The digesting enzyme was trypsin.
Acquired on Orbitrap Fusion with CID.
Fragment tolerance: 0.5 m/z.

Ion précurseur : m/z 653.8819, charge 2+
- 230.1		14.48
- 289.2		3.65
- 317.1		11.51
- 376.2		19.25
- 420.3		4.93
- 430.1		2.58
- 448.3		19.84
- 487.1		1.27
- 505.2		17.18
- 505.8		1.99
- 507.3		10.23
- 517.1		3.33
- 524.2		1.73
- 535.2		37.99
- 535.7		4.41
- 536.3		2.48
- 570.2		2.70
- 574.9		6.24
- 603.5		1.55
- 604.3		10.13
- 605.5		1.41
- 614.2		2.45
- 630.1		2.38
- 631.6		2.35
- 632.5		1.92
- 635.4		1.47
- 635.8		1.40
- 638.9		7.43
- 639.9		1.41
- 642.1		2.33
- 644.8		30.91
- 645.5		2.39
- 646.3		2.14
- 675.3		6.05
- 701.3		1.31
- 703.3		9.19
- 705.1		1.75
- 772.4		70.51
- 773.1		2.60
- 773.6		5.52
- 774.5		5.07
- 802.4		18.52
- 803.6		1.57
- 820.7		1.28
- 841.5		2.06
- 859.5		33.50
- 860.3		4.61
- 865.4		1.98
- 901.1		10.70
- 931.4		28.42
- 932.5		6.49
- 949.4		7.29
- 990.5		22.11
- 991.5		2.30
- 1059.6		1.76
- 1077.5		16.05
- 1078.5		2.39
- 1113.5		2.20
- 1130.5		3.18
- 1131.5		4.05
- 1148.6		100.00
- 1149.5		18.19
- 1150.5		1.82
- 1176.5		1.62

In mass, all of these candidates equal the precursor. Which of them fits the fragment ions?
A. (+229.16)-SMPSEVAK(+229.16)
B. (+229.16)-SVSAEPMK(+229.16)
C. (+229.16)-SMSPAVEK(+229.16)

(+229.16)-SMSPAVEK(+229.16), option C.

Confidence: almost certain, 99%
Assignments:
289.2	a1
317.1	b1
376.2	y1
420.3	a2
430.1	b2-H2O
448.3	b2
505.2	y2
507.3	a3
535.2	b3
604.3	y3
605.5	y3+i
614.2	b4-H2O
644.8	parent-H2O(2+)
703.3	b5
772.4	y5
802.4	b6
803.6	b6+i
841.5	y6-H2O
859.5	y6
931.4	b7
932.5	b7+i
990.5	y7
991.5	y7+i